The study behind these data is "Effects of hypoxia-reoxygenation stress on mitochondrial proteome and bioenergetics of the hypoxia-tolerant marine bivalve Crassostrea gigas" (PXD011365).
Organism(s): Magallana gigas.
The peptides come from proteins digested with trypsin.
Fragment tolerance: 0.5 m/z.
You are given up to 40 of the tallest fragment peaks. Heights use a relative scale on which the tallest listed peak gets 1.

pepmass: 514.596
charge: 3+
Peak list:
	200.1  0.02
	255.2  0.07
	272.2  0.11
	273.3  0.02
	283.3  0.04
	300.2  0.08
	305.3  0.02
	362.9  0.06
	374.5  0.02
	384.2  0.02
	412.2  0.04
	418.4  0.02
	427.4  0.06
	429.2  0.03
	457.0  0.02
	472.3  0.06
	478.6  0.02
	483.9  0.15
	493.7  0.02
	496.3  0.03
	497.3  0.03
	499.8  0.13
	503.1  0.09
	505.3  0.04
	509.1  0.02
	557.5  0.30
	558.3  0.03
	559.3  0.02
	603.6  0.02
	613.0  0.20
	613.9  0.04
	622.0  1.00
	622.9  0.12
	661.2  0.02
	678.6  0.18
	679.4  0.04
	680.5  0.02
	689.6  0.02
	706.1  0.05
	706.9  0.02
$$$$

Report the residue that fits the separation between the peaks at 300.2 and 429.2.
A gap of 129.0 fits glutamate (E), residue mass 129.0.

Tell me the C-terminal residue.
That is arginine (R).

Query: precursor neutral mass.
The neutral mass is 1540.766 Da, from (m/z − 1.00728) × 3.

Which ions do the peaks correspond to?
472.3 [y4] | 362.9 [y6 2+ +DH] | 427.4 [y7 2+ +E] | 483.9 [y8 2+ +L] | 557.5 [y9 2+ +F] | 622.0 [y10 2+ +E] | 678.6 [y11 2+ +L] | 300.2 [b2 +WL] | 429.2 [b3 +E] | 613.0 [y10-H2O 2+] | 272.2 [a2]

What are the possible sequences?
WLEFLEDHPSIR (prob. 99%)

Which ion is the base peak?
The peak at m/z 622.0 is assigned to y10 2+, which represents the last 10 residues (EFLEDHPSIR), charge 2+.

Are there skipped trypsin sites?
No missed cleavages.